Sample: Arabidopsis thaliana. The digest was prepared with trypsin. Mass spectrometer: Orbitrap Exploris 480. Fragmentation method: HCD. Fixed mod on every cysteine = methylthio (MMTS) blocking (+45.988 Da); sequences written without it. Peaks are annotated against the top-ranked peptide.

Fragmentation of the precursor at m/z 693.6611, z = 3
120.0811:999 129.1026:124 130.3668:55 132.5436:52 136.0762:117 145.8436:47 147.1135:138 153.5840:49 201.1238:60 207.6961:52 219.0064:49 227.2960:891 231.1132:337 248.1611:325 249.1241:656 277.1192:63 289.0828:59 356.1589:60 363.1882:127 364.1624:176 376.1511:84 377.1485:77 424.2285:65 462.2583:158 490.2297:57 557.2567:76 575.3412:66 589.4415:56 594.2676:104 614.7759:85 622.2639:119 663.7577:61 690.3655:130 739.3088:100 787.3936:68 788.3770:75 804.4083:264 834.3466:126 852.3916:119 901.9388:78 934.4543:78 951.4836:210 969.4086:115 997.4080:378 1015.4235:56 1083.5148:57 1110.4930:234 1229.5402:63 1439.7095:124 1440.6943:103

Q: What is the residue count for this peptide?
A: Its length is 17 residues.

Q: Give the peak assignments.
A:
147.1135 → y1+ +K
248.1611 → y2+ +T
363.1882 → y3+ +D
462.2583 → y4+ +V
575.3412 → y5+ +I
690.3655 → y6+ +D
804.4083 → y7+ +N
951.4836 → y8+ +F
1439.7095 → y12+
901.9388 → y15++ +PEH
277.1192 → b2+ +EF
1015.4235 → b8+
129.1026 → y1-H2O+
787.3936 → y7-NH3+
934.4543 → y8-NH3+
356.1589 → b3-H2O+
622.2639 → b5-H2O+
834.3466 → b7-H2O+
997.4080 → b8-H2O+
1110.4930 → b9-H2O+
249.1241 → a2+
364.1624 → int. PEH
376.1511 → int. PDY
377.1485 → int. FND
490.2297 → int. LFND
739.3088 → int. PEHPDY
120.0811 → Imm-F
136.0762 → Imm-Y

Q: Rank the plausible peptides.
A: {"EFPEHPDYLFNDIVDTK": "99%"}

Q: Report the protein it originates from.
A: Nitrilase 3 (NIT3, P46010), residues 243 to 259 (not unique: other genes encoding it, 4).

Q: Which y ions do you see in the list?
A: y1, y2, y3, y4, y5, y6, y7, y8, y12 and y15.

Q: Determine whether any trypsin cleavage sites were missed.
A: Missed sites: 0.

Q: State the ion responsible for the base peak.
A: m/z 120.0811 = Imm-F; the immonium ion of phenylalanine.